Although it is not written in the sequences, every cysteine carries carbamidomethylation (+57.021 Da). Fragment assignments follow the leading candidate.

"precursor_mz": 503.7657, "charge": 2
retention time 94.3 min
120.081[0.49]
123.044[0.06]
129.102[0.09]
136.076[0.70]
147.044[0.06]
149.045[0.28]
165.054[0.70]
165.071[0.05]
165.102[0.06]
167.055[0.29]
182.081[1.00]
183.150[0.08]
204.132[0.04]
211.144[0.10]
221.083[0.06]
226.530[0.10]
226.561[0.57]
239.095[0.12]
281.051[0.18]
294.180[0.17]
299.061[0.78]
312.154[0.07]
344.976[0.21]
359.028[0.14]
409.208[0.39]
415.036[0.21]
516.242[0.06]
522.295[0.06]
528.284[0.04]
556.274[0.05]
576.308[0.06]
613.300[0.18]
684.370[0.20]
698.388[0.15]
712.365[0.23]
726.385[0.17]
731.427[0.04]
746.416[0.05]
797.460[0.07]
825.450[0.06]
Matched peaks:
  182.08 y1
  211.14 b2
  522.30 b5
  726.39 b7
  825.45 b8
  183.15 a2
  698.39 a7
  797.46 a8
  294.18 PPV internal
  312.15 PVD internal
  409.21 PPVD internal
  516.24 PVDFG internal
  556.27 PPVDF internal
  613.30 PPVDFG internal
  120.08 imm(F)
  136.08 imm(Y)
Candidate: IPPVDFGVY
Confidence: secure
Formula: C50H71N9O13
Calculated mass: 1005.5171 Da
Intensity explained: 45%
Bond coverage: 4 of 8
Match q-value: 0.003
Species: Fervidobacterium pennivorans
Specificity: one end was not made by the enzyme

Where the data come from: In terms of species, the sample is from Fervidobacterium pennivorans DSM 9078. Proteins were cut into peptides with trypsin. Instrument for these spectra: Orbitrap Exploris 480.